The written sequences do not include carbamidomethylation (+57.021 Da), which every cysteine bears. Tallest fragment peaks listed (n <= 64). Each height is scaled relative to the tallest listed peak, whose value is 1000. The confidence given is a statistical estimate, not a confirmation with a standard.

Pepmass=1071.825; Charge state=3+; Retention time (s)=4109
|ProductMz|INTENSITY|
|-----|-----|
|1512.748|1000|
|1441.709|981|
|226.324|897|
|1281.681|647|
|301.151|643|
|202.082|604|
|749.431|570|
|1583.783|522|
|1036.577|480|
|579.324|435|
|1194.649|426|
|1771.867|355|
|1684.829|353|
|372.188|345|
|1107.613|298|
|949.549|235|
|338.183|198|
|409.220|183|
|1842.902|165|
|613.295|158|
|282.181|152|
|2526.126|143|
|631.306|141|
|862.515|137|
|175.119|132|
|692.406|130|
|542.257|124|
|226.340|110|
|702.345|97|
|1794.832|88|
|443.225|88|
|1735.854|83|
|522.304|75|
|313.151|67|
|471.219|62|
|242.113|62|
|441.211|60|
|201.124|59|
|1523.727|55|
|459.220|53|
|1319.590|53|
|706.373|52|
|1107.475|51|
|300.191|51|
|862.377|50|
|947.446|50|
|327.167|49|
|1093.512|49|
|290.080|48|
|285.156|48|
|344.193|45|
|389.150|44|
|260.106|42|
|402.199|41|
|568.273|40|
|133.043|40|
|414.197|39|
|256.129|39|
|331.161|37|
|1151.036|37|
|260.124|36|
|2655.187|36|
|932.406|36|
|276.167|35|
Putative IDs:
1) VTVVCEPEDYGAVAAEMQGSGNKDTSLETR: 0.90
PTMs: only the fixed ones
Formula: C132H213N37O52S2
Calculated mass: 3212.4602 Da
Bonds covered: 10 of 29
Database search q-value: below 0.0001
Species: Rattus norvegicus
Order taken from the database: V1-T2, V4-C5, P7-A12, A14-E16, M17-D24, T25-E28
Annotation:
282.181 b3-H2O
2526.126 y24
175.119 y1
1794.832 y17
201.124 b2
1523.727 y14
1319.590 y25-NH3++
706.373 y6
300.191 b3
947.446 y18++
402.199 y7-H2O++
133.043 imm C(cam)
2655.187 y25
276.167 y2
Further peaks fit a co-eluting peptide: SNVASTAACSSASSLGLGLAYR [z=2] - b2 202.082, b3 301.151, y2 338.183, b4 372.188, y3 409.220, b5 459.220, y4 522.304, y5 579.324, b7 631.306, y6 692.406, b8 702.345, y7 749.431, b9 862.377, y8 862.515, y9 949.549, y10 1036.577, b12 1107.475, y11 1107.613, y12 1194.649, y13 1281.681, y14 1441.709, y15 1512.748, y16 1583.783, y17 1684.829, y18 1771.867, y19 1842.902

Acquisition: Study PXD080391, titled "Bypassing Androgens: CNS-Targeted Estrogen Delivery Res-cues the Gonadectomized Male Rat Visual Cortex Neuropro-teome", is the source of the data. Biological source: Rattus norvegicus. Recorded for this sample: strain: Brown Norway; material: visual cortex; treatment: orchiectomy. The digestion used trypsin. Measured on Orbitrap Exploris 480.